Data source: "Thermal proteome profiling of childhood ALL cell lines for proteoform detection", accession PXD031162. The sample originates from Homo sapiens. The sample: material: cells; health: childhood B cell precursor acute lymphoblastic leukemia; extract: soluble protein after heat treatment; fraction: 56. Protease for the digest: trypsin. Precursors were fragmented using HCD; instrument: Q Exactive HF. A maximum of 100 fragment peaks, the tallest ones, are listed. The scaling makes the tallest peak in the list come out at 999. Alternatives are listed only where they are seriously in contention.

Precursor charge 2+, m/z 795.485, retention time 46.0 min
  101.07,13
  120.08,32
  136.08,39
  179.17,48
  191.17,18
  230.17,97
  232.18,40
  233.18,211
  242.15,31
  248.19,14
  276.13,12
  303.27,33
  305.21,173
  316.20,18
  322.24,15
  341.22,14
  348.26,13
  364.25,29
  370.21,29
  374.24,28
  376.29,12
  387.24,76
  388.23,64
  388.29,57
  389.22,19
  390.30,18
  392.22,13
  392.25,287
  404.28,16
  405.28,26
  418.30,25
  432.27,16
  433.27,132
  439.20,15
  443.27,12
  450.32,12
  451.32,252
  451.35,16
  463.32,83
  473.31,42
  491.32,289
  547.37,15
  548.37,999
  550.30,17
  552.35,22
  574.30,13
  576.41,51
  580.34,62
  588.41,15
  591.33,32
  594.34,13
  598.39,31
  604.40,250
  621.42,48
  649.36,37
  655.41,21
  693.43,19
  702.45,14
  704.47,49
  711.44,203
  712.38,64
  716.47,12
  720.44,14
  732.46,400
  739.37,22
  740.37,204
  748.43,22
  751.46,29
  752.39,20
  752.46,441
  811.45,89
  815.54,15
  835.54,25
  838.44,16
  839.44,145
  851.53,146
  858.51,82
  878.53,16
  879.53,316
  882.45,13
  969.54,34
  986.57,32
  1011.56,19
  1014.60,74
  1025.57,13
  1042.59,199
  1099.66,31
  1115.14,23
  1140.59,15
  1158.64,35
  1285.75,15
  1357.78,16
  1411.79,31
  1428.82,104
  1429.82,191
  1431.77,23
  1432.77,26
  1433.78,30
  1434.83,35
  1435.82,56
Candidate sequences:
- [TMTpro]-SVLQFYPK[TMTpro], almost certain, 99%
Mods: a TMTpro tag on the N-terminus and a TMTpro tag on K8
Chemical formula: C64[13C]14H122N12[15N]4O18
Theoretical neutral mass: 1588.9474 Da
Bond coverage: 7 of 7
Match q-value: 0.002
Species: Homo sapiens
Neutral mass: 1588.955 Da
Order not fixed by the main ion series: none
Peak identities: y1 +K[TMTpro] at 451.32 | y2 +P at 548.37 | y3 +Y at 711.44 | y4 +F at 858.51 | y5 +Q at 986.57 | y6 +L at 1099.66 | b1 +[TMTpro]-S at 392.25 | b2 +V at 491.32 | b3 +L at 604.40 | b4 +Q at 732.46 | b5 +F at 879.53 | b6 +Y at 1042.59 | y3-H2O at 693.43 | y5-NH3 at 969.54 | b2-H2O at 473.31 | b6-NH3 at 1025.57 | a1 at 364.25 | a2 at 463.32 | a3 at 576.41 | a4 at 704.47 | a5 at 851.53 | a6 at 1014.60 | int. LQ at 242.15 | int. QF at 276.13 | int. VLQ at 341.22 | int. LQF at 389.22 | int. QFY at 439.20 | Imm-Q at 101.07 | Imm-F at 120.08 | Imm-Y at 136.08 | intact tag at 305.21